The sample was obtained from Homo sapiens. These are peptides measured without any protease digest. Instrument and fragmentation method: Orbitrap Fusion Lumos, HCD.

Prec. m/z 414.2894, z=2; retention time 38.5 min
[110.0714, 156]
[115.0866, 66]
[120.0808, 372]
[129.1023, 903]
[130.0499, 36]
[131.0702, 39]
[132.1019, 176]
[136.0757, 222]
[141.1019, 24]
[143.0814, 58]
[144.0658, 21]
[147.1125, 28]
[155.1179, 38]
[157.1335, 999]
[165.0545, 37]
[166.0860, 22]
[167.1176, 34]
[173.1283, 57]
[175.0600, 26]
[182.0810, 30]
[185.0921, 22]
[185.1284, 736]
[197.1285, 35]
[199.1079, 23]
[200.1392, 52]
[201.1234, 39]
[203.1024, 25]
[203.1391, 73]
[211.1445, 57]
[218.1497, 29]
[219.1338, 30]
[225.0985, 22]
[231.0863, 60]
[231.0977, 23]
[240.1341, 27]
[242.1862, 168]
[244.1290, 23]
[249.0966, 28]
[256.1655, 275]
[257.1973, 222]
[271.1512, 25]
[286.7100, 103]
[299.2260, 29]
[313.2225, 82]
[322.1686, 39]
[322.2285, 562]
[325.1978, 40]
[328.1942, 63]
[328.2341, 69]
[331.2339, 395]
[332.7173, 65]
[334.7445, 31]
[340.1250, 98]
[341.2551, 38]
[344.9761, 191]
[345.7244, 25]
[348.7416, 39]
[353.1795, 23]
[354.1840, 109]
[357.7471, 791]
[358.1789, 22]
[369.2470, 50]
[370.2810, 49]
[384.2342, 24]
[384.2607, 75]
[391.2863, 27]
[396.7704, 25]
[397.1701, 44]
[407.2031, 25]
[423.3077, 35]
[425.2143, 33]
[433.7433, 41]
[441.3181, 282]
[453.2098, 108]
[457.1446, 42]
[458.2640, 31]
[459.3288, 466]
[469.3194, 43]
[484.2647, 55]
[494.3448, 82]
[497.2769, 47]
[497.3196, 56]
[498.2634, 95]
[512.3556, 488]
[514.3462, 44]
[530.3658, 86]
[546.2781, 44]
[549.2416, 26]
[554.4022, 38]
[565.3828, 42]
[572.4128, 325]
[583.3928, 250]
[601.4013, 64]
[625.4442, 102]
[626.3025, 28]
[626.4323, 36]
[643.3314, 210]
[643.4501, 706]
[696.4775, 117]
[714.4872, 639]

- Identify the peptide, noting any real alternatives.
  LAALKKAL (0.95); else IAAIKAKI (0.05)

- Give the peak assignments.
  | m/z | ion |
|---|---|
| 157.1335 | a2 |
| 357.7471 | y7²⁺ |
| 185.1284 | b2 |
| 643.4501 | y6 |
| 714.4872 | y7 |
| 322.2285 | y6²⁺ |
| 459.3288 | y4 |
| 331.2339 | y3 |
| 572.4128 | y5 |
| 441.3181 | y4-H2O |
| 256.1655 | b3 |
| 257.1973 | internal KK |
| 132.1019 | y1 |
| 242.1862 | internal LK |
| 696.4775 | b7 |
| 286.7100 | y5²⁺ |
| 625.4442 | b6 |
| 313.2225 | b6²⁺ |
| 384.2607 | internal AALK |
| 203.1391 | y2 |
| 328.2341 | internal KKA |
| 115.0866 | internal AA-CO |
| 143.0814 | internal AA |
| 200.1392 | internal KA |
| 369.2470 | b4 |
| 370.2810 | internal LKK |
| 348.7416 | b7²⁺ |
| 341.2551 | a4 |
| 167.1176 | b2-H2O |